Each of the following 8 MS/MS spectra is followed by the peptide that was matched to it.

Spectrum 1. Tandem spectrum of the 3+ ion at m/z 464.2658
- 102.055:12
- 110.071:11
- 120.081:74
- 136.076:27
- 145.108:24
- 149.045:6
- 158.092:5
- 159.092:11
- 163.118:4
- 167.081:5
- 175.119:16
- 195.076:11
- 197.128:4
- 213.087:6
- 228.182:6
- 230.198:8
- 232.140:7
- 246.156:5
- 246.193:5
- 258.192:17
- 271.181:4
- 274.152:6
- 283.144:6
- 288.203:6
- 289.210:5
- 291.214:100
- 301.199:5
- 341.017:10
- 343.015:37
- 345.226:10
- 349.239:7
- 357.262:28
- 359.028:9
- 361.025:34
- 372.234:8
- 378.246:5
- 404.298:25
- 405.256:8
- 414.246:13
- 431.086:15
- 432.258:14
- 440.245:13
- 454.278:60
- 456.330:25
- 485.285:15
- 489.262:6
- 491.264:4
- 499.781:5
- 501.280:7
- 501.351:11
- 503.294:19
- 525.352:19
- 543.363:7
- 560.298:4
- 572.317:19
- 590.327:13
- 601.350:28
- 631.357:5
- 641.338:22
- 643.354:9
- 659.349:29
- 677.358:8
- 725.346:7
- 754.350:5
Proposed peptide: (+144.10)-SLSASSLFYK(+144.10)
Certainty: 99%
Mods: an iTRAQ 4-plex tag on the N-terminus and an iTRAQ 4-plex tag on K10; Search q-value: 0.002; Organism: Mus musculus
Interpreted peaks:
  120.081 F immonium
  136.076 Y immonium
  145.108 tag ion
  232.140 b(1)
  291.214 y(1)
  345.226 b(2)
  414.246 b(3)-18
  432.258 b(3)
  454.278 y(2)
  485.285 b(4)-18
  503.294 b(4)
  572.317 b(5)-18
  590.327 b(5)
  601.350 y(3)
  659.349 b(6)-18
  677.358 b(6)

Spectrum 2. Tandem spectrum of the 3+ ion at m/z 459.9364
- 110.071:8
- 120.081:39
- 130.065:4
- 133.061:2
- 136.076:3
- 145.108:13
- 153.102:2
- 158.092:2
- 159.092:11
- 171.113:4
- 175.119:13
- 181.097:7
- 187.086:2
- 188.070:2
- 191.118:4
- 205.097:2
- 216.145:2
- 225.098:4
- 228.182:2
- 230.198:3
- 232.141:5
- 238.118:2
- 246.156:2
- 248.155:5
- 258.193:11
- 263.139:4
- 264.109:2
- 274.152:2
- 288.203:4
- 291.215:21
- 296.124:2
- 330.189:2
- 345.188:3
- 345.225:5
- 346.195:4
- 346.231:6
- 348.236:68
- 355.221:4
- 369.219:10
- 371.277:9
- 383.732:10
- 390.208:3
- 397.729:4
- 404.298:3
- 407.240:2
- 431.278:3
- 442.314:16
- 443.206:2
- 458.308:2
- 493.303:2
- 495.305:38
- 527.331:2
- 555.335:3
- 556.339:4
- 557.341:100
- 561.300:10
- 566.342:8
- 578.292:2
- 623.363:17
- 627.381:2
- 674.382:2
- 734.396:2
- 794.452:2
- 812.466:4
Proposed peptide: (+144.10)-LLADPTGAFGK(+144.10)
Certainty: 99%
Mods: an iTRAQ 4-plex tag on the N-terminus and an iTRAQ 4-plex tag on K11; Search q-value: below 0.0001; Organism: Mus musculus
Interpreted peaks:
  120.081 F immonium
  145.108 tag ion
  205.097 internal FG
  230.198 a(1)
  248.155 y(3)^2+
  258.193 b(1)
  291.215 y(1)
  348.236 y(2)
  371.277 b(2)
  442.314 b(3)
  495.305 y(3)
  557.341 b(4)
  566.342 y(4)
  623.363 y(5)
  794.452 b(7)-18
  812.466 b(7)

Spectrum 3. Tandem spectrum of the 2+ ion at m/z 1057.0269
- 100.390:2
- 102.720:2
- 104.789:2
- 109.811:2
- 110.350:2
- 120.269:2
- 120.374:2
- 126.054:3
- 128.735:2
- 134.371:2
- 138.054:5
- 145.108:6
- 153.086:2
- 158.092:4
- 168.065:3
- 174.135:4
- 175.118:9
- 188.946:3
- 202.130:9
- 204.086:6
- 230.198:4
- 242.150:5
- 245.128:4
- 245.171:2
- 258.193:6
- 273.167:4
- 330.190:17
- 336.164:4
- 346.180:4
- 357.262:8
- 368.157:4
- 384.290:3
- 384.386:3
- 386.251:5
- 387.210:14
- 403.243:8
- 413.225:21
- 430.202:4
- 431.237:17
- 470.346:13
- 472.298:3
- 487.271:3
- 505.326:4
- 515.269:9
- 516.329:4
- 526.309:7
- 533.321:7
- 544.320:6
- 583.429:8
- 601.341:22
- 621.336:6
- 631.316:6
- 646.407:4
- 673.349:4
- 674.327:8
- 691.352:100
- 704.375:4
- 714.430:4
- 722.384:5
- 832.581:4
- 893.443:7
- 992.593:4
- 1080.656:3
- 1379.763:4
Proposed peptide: (+144.10)-GQTLGLGNTSFSDPFTGGGR
Certainty: 90%
Mods: an iTRAQ 4-plex tag on the N-terminus; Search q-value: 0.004; Organism: Mus musculus
Interpreted peaks:
  145.108 tag ion
  158.092 y(1)-17
  174.135 a(1)
  175.118 y(1)
  202.130 b(1)
  245.128 internal PF
  330.190 b(2)
  346.180 y(4)
  403.243 a(3)
  413.225 b(3)-18
  430.202 y(5)-17
  431.237 b(3)
  516.329 a(4)
  526.309 b(4)-18
  544.320 b(4)
  601.341 b(5)
  673.349 y(7)-18
  674.327 y(7)-17
  691.352 y(7)
  714.430 b(6)

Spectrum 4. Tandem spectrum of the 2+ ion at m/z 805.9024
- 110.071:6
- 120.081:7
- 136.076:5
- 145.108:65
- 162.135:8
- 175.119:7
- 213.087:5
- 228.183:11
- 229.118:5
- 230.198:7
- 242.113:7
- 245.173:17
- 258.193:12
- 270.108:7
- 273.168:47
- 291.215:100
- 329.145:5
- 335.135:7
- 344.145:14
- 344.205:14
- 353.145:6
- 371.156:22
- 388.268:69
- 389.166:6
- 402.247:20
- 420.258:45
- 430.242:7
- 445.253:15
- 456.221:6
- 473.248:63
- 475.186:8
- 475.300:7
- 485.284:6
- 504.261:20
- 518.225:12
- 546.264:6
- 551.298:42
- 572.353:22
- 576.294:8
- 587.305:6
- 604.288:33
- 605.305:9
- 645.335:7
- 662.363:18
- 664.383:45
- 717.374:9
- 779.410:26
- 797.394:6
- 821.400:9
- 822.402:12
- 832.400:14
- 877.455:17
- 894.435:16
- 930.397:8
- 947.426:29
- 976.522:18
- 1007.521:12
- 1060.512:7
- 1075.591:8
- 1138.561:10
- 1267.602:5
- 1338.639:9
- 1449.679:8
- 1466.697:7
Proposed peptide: (+144.10)-QAEMLDDLMEK(+144.10)
Certainty: 99%
Mods: an iTRAQ 4-plex tag on the N-terminus and an iTRAQ 4-plex tag on K11; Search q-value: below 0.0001; Organism: Mus musculus
Interpreted peaks:
  145.108 tag ion
  229.118 internal LD
  245.173 a(1)
  273.168 b(1)
  291.215 y(1)
  344.145 internal LDD
  344.205 b(2)
  402.247 y(2)-18
  420.258 y(2)
  445.253 a(3)
  456.221 b(3)-17
  473.248 b(3)
  475.186 internal MLDD
  504.261 y(7)^2+
  551.298 y(3)
  576.294 a(4)
  604.288 b(4)
  664.383 y(4)
  717.374 b(5)
  779.410 y(5)
  797.394 precursor-17^2+
  832.400 b(6)
  894.435 y(6)
  930.397 b(7)-17
  947.426 b(7)
  1007.521 y(7)
  1060.512 b(8)
  1138.561 y(8)
  1267.602 y(9)
  1338.639 y(10)

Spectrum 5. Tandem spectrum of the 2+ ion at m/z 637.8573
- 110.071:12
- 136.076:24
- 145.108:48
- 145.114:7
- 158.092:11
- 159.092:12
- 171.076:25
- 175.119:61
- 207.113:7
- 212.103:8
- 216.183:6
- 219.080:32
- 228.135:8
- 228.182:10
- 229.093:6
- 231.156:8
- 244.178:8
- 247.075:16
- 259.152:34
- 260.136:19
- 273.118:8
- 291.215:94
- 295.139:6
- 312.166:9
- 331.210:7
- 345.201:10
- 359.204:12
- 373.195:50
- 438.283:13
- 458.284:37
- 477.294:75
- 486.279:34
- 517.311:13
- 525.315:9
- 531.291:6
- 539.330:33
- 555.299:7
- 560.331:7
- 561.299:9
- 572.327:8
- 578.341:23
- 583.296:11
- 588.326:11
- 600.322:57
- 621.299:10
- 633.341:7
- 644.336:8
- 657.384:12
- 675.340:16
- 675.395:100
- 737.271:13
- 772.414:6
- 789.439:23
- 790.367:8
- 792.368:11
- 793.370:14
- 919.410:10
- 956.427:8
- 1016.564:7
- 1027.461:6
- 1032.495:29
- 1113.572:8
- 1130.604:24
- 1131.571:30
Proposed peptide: (+144.10)-NNLNPTWK(+144.10)
Certainty: 99%
Mods: an iTRAQ 4-plex tag on the N-terminus and an iTRAQ 4-plex tag on K8; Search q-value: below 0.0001; Organism: Mus musculus
Interpreted peaks:
  145.108 tag ion
  159.092 W immonium
  212.103 internal NP
  228.135 internal NL
  231.156 a(1)
  259.152 b(1)
  291.215 y(1)
  345.201 a(2)
  373.195 b(2)
  458.284 a(3)
  477.294 y(2)
  486.279 b(3)
  560.331 y(3)-18
  572.327 a(4)
  578.341 y(3)
  583.296 b(4)-17
  600.322 b(4)
  657.384 y(4)-18
  675.395 y(4)
  772.414 y(5)-17
  789.439 y(5)
  1016.564 y(7)

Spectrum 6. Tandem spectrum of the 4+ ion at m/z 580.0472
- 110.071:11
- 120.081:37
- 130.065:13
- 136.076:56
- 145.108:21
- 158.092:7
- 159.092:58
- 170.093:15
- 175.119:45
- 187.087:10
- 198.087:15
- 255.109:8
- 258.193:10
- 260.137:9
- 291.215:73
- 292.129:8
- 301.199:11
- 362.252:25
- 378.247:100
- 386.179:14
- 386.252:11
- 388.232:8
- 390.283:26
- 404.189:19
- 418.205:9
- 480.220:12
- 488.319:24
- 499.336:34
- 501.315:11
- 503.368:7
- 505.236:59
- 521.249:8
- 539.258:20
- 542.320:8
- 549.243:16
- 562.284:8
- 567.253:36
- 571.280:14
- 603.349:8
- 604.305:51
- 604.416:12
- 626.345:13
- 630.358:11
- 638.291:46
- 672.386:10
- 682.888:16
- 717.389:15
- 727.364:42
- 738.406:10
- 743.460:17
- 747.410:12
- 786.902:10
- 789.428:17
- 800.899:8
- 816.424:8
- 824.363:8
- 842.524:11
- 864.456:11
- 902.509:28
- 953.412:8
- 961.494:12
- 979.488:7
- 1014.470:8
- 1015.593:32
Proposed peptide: (+144.10)-DGSYAWEIK(+144.10)DFLVSQDR
Certainty: 99%
Mods: an iTRAQ 4-plex tag on the N-terminus and an iTRAQ 4-plex tag on K9; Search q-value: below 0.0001; Organism: Mus musculus
Interpreted peaks:
  120.081 F immonium
  136.076 Y immonium
  145.108 tag ion
  158.092 y(1)-17
  159.092 W immonium
  175.119 y(1)
  260.137 b(1)
  386.179 b(3)-18
  388.232 internal K(+144.10)D
  404.189 b(3)
  418.205 y(3)
  501.315 internal IK(+144.10)D
  505.236 y(4)
  539.258 a(4)
  549.243 b(4)-18
  567.253 b(4)
  604.305 y(5)
  626.345 y(9)^2+
  630.358 internal EIK(+144.10)D
  638.291 b(5)
  682.888 y(10)^2+
  717.389 y(6)
  727.364 b(10)^2+
  738.406 y(11)-18^2+
  747.410 y(11)^2+
  800.899 b(11)^2+
  824.363 b(6)
  864.456 y(7)
  953.412 b(7)
  979.488 y(8)

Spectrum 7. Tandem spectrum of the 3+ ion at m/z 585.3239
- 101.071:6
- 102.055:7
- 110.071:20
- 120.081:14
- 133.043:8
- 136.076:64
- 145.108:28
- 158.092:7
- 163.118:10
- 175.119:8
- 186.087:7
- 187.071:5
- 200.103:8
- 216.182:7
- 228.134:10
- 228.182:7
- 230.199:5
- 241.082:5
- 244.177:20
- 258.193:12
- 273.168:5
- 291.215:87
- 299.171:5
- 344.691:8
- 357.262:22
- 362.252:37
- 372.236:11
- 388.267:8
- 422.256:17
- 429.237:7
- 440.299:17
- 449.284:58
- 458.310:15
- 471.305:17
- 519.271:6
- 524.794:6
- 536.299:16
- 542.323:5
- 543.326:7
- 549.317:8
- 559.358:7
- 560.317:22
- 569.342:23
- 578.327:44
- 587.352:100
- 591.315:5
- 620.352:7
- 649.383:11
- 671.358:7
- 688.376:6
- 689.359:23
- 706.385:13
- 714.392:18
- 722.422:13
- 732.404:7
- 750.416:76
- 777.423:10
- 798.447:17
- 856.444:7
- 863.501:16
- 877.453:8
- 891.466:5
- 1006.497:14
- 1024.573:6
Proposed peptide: (+144.10)-VITEYLNAQESAK(+144.10)
Certainty: 99%
Mods: an iTRAQ 4-plex tag on the N-terminus and an iTRAQ 4-plex tag on K13; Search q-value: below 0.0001; Organism: Mus musculus
Interpreted peaks:
  101.071 Q immonium
  102.055 E immonium
  136.076 Y immonium
  145.108 tag ion
  158.092 internal NA-28
  186.087 internal NA
  200.103 internal AQ
  216.182 a(1)
  228.134 internal LN
  244.177 b(1)
  291.215 y(1)
  299.171 internal LNA
  344.691 y(5)-18^2+
  357.262 b(2)
  362.252 y(2)
  440.299 b(3)-18
  449.284 y(3)
  458.310 b(3)
  559.358 a(4)
  560.317 y(4)-18
  569.342 b(4)-18
  578.327 y(4)
  587.352 b(4)
  688.376 y(5)-18
  689.359 y(5)-17
  706.385 y(5)
  722.422 a(5)
  732.404 b(5)-18
  750.416 b(5)
  777.423 y(6)
  863.501 b(6)
  891.466 y(7)

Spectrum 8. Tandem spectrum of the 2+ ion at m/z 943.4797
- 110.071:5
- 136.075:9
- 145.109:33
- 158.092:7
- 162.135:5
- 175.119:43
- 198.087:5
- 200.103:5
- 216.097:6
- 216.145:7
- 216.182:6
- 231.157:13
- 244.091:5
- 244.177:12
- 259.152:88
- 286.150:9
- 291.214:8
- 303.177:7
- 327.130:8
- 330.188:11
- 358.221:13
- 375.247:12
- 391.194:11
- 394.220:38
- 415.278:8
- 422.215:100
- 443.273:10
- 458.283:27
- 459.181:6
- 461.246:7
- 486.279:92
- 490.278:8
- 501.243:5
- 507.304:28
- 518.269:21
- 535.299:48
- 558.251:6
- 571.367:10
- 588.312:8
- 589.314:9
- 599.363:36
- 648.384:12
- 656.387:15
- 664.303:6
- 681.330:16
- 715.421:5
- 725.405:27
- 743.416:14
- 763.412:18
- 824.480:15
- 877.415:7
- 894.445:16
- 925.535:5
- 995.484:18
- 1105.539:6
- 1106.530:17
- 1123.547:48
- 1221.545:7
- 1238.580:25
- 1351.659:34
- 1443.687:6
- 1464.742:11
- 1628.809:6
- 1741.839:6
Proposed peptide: (+144.10)-NYILDQTNVYGSAQR
Certainty: 99%
Mods: an iTRAQ 4-plex tag on the N-terminus; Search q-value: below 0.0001; Organism: Mus musculus
Interpreted peaks:
  136.075 Y immonium
  145.109 tag ion
  158.092 y(1)-17
  175.119 y(1)
  198.087 internal TN-18
  200.103 internal AQ
  216.097 internal TN
  231.157 a(1)
  244.091 internal DQ
  259.152 b(1)
  286.150 y(2)-17
  303.177 y(2)
  394.220 a(2)
  422.215 b(2)
  459.181 internal DQTN
  461.246 y(4)
  501.243 y(5)-17
  507.304 a(3)
  518.269 y(5)
  535.299 b(3)
  648.384 b(4)
  664.303 y(6)-17
  681.330 y(6)
  763.412 b(5)
  877.415 y(8)-17
  894.445 y(8)
  995.484 y(9)
  1105.539 y(10)-18
  1106.530 y(10)-17
  1123.547 y(10)
  1221.545 y(11)-17
  1238.580 y(11)
  1351.659 y(12)
  1464.742 y(13)

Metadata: The sample analysed here came from Mus musculus. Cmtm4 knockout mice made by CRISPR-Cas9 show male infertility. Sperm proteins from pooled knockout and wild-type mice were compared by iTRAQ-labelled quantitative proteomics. Recorded for this sample: material: sperm; itraq mix: Cmtm4 knockout and wild type. Digestion: trypsin. Recorded on Q Exactive.